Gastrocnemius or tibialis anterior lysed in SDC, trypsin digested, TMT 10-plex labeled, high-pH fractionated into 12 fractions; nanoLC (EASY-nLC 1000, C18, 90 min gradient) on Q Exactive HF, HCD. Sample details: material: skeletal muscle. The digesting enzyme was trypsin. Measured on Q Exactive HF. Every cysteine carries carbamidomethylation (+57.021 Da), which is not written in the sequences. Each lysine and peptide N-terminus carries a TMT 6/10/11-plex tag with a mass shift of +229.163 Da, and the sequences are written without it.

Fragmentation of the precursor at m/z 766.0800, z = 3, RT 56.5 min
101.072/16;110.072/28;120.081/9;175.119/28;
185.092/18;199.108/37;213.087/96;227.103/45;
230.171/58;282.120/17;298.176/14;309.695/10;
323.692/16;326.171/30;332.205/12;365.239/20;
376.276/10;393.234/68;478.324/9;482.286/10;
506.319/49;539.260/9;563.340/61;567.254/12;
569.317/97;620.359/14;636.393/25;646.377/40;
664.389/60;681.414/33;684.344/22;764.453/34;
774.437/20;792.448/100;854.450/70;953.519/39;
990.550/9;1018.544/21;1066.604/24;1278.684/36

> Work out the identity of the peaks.
y(1) +R = 175.119, y(4) +GHI = 482.286, y(5) +S = 569.317, y(6) +D = 684.344, y(8) +GL = 854.450, y(9) +V = 953.519, y(10) +I = 1066.604, y(12) +PD = 1278.684, b(1) +Y = 393.234, b(2) +L = 506.319, b(3) +G = 563.340, b(4) +T = 664.389, b(5) +Q = 792.448, b(7) +PE = 1018.544, b(4)-H2O = 646.377, b(5)-H2O = 774.437, a(1) = 365.239, a(2) = 478.324, a(4) = 636.393, a(5) = 764.453, a(7) = 990.550, internal PD-CO = 185.092, internal PE-CO = 199.108, internal PD = 213.087, internal PE = 227.103, internal SGH = 282.120, internal PDI = 326.171, imm(Q) = 101.072, imm(H) = 110.072, cleaved tag = 230.171

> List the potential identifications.
YLGTQPEPDIVGLDSGHIR, 99%

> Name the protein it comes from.
Thiosulfate sulfurtransferase (Tst, P52196), residues 188 to 206.

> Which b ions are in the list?
b1, b2, b3, b4, b5 and b7.

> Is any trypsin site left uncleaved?
None present.

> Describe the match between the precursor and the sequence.
A theoretical m/z of 766.0760 puts the error at +5.2 ppm.